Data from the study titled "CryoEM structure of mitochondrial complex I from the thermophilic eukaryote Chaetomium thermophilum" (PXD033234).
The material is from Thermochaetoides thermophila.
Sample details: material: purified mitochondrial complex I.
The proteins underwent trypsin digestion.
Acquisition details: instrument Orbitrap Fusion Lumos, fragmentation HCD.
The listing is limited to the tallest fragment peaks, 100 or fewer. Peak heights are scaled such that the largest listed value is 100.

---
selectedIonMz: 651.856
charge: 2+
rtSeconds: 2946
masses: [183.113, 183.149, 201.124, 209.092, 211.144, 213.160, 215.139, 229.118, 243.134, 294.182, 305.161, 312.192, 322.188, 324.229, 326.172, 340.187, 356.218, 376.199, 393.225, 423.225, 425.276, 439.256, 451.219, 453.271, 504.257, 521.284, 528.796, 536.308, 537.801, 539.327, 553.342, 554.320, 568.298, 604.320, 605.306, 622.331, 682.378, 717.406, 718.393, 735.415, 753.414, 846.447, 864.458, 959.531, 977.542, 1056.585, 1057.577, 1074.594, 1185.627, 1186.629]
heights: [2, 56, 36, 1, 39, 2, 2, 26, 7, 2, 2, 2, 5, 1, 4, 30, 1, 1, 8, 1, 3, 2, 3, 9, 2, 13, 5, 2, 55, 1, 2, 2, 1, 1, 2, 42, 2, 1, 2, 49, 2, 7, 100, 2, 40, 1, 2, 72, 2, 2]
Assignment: VEPLELTQAFR
Confidence: 0.99
Other contenders: n/a
Formula: C59H95N15O18
From protein: NADH-ubiquinone oxidoreductase 30.4 kDa subunit-like protein (CTHT_0043400, G0S8U1)
Position in protein: 245-255
Specificity: one end was not made by the enzyme
Residues the ladder does not order: V1-E2, F10-R11
Ions assigned: [(322.188, "y2+"), (393.225, "y3+"), (521.284, "y4+"), (622.331, "y5+"), (735.415, "y6+"), (864.458, "y7+"), (977.542, "y8+"), (1074.594, "y9+"), (537.801, "y9++"), (229.118, "b2+"), (326.172, "b3+"), (439.256, "b4+"), (568.298, "b5+"), (305.161, "y2-NH3+"), (376.199, "y3-NH3+"), (504.257, "y4-NH3+"), (604.320, "y5-H2O+"), (605.306, "y5-NH3+"), (717.406, "y6-H2O+"), (718.393, "y6-NH3+"), (846.447, "y7-H2O+"), (959.531, "y8-H2O+"), (1056.585, "y9-H2O+"), (1057.577, "y9-NH3+"), (528.796, "y9-H2O++"), (1185.627, "y10-H2O+"), (201.124, "a2+"), (183.149, "PL-CO internal"), (211.144, "PL internal"), (215.139, "LT internal"), (243.134, "LE internal"), (340.187, "EPL internal"), (356.218, "LEL internal"), (453.271, "PLEL internal"), (554.320, "PLELT internal"), (682.378, "PLELTQ internal"), (1186.629, "y10-H2O+ 13C")]